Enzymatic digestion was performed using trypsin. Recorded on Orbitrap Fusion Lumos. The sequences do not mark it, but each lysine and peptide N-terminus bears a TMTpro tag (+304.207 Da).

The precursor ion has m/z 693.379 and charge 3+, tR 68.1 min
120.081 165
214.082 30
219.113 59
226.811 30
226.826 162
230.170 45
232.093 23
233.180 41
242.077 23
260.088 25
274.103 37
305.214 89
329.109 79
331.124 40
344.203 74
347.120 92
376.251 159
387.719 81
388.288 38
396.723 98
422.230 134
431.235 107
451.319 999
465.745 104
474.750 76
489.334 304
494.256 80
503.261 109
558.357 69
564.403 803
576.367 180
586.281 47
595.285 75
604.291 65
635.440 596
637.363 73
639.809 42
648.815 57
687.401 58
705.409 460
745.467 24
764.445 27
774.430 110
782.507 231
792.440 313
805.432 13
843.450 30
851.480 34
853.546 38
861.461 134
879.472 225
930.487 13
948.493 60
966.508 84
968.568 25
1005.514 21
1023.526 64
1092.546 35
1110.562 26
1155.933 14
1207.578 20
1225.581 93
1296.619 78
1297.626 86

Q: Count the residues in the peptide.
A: 15 residues in total.

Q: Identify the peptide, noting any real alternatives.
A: ALSESSSGSDAFALK
Confidence: 99%

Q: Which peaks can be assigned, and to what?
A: 451.319 -> y1, 564.403 -> y2, 635.440 -> y3, 705.409 -> b4, 792.440 -> b5, 489.334 -> b2, 782.507 -> y4, 879.472 -> b6, 576.367 -> b3, 120.081 -> Imm-F, 376.251 -> b1, 861.461 -> b6-H2O, 774.430 -> b5-H2O, 1225.581 -> b10, 347.120 -> int SGSD, 305.214 -> cleaved tag, 1297.626 -> b11+i, 966.508 -> b7, 1296.619 -> b11, 558.357 -> b3-H2O, 1023.526 -> b8, 948.493 -> b7-H2O, 219.113 -> int AF, 687.401 -> b4-H2O, 331.124 -> int GSDA, 853.546 -> y5, 274.103 -> int SDA, 1092.546 -> b9-H2O, 851.480 -> a6, 214.082 -> int SSG-H2O, 764.445 -> a5, 1110.562 -> b9, 260.088 -> int GSD, 968.568 -> y6, 242.077 -> int GSD-H2O, 232.093 -> int SSG, 1005.514 -> b8-H2O, 1207.578 -> b10-H2O

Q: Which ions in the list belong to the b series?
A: b1, b2, b3, b4, b5, b6, b7, b8, b9, b10 and b11.

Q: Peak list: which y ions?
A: y1, y2, y3, y4, y5 and y6.

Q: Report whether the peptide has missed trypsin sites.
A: No missed sites.

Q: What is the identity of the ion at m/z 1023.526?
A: m/z: 1023.526 | Ion: b8 | Description: the first 8 residues (ALSESSSG), charge 1+